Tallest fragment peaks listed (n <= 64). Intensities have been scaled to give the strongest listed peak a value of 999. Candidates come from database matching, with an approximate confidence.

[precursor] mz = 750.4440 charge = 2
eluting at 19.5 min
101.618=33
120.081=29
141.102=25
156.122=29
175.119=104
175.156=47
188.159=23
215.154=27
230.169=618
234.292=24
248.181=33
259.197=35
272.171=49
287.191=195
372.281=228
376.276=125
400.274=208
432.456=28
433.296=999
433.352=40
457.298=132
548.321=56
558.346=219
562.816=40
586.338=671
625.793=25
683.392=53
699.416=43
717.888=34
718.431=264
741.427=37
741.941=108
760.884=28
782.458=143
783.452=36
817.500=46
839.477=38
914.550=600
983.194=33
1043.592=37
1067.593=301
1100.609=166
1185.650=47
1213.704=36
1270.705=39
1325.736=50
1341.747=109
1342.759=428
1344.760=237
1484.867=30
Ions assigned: 376.276: y(1) +K[TMT6plex] | 433.296: y(2) +G | 548.321: y(3) +N[Deamidated] | 718.431: y(5) +GL | 817.500: y(6) +V | 914.550: y(7) +P | 1043.592: y(8) +E | 1100.609: y(9) +G | 1213.704: y(10) +I | 287.191: b(1) +[TMT6plex]-G | 400.274: b(2) +I | 457.298: b(3) +G | 586.338: b(4) +E | 683.392: b(5) +P | 782.458: b(6) +V | 839.477: b(7) +G | 1067.593: b(9) +LN[Deamidated] | 259.197: a(1) | 372.281: a(2) | 558.346: a(4) | 741.941: precursor-NH3^2 | 230.169: tag ion
Call: [TMT6plex]-GIGEPVGLN[Deamidated]GK[TMT6plex]
How sure: confident, 99%
Modified residues: a TMT 6/10/11-plex tag on the N-terminus, deamidation on N9 and a TMT 6/10/11-plex tag on K11 | Chemical formula: C61[13C]8H116N14[15N]2O20 | Matched intensity: 76% | Bonds covered: 10 of 10

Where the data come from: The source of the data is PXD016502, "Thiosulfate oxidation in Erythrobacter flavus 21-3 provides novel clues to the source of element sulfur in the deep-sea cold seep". Organism of origin: Qipengyuania flava. Recorded for this sample: strain: 21-3; genome: CP032228; material: cells; genotype: wild type; medium: 2216E marine broth in artificial seawater. Protease for the digest: trypsin. Instrument: Q Exactive Plus, HCD.